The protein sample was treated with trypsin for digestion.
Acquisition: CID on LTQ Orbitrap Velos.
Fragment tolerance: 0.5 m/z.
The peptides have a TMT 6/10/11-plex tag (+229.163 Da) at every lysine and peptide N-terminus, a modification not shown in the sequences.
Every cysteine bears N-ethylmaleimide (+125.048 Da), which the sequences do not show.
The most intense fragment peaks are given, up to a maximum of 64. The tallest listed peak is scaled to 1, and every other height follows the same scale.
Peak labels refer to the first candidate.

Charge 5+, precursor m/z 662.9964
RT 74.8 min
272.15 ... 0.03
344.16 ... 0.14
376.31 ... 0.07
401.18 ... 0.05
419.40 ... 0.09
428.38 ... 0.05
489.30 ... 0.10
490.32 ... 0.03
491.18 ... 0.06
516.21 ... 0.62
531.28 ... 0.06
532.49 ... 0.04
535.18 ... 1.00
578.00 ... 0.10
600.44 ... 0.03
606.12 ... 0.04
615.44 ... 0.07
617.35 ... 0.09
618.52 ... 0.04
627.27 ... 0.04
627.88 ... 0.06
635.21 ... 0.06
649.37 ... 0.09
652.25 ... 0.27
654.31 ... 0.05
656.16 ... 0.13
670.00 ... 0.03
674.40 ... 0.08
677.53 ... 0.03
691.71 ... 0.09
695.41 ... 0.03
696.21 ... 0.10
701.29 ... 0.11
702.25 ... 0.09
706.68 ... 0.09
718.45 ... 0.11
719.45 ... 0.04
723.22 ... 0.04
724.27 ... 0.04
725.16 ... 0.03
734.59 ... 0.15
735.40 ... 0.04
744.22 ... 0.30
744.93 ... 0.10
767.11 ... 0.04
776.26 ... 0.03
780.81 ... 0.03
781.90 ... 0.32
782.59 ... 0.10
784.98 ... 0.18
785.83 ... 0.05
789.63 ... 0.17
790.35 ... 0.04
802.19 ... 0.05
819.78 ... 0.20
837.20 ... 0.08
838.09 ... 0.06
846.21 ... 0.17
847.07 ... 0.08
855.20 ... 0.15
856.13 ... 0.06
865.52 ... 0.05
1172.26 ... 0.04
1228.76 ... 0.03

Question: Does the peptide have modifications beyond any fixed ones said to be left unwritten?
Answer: No.

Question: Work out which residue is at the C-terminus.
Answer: Lysine [K].

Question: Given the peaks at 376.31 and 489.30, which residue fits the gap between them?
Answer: The gap amounts to 112.99; the matching residue is leucine or isoleucine (L/I) at residue mass 113.08.

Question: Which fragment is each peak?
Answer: y1 at 376.31, y2 at 489.30, y3 at 617.35, y4 at 718.45, y5 2+ at 428.38, y10 2+ at 734.59, y12 2+ at 855.20, b3 at 531.28, b7 2+ at 744.93, b8 3+ at 535.18, b14 2+ at 1172.26, b14 3+ at 781.90, b15 2+ at 1228.76, b15 3+ at 819.78, y3-NH3 at 600.44, b12 3+ or y4-NH3 at 701.29, y2 M+1 at 490.32, y3 M+1 at 618.52, y4 M+1 at 719.45

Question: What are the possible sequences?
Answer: VSDKEKIDQLQEELLHTQLK (prob. 0.99)